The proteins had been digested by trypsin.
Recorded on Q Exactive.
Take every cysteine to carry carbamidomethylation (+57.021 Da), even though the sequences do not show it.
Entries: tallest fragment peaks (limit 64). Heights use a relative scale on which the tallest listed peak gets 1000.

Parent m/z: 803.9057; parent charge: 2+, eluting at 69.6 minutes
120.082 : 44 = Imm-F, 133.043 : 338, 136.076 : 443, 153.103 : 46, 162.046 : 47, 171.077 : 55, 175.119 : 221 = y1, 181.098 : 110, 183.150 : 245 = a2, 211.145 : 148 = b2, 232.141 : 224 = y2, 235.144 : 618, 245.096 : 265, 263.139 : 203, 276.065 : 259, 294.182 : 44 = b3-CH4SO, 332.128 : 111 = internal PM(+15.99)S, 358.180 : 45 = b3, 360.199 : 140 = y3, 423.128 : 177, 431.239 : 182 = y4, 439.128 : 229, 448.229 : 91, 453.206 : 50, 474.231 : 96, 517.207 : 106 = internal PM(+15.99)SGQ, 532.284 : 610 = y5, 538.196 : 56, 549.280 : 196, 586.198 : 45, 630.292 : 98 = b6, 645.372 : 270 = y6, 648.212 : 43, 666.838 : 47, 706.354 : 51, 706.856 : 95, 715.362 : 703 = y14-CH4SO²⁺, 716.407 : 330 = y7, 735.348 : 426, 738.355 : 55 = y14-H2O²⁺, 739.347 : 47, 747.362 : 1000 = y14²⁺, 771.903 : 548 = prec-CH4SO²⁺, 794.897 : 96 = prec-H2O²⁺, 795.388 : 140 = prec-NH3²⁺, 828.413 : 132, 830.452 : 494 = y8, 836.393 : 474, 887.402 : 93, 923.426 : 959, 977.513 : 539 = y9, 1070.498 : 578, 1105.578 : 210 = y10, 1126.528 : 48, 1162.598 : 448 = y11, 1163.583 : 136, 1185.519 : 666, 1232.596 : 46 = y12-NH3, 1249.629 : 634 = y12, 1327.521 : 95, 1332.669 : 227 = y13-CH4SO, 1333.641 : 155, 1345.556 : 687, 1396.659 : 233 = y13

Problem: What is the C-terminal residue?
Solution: R = arginine.

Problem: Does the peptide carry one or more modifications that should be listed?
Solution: Yes, this peptide has oxidation on M3.

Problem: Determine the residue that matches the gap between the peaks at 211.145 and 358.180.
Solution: It works out to 147.035, which fits methionine (M) with oxidation (residue mass 147.035).

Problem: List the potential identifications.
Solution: LPM(+15.99)SGQFNAITAQGR, 99%
Probably co-isolated: VYCDFSTGETCIR/2 at m/z 804.35, with b2 263.139, b4 538.196, y4 549.280, y6 735.348, y7 836.393, y8 923.426, y9 1070.498, y10 1185.519, y11 1345.556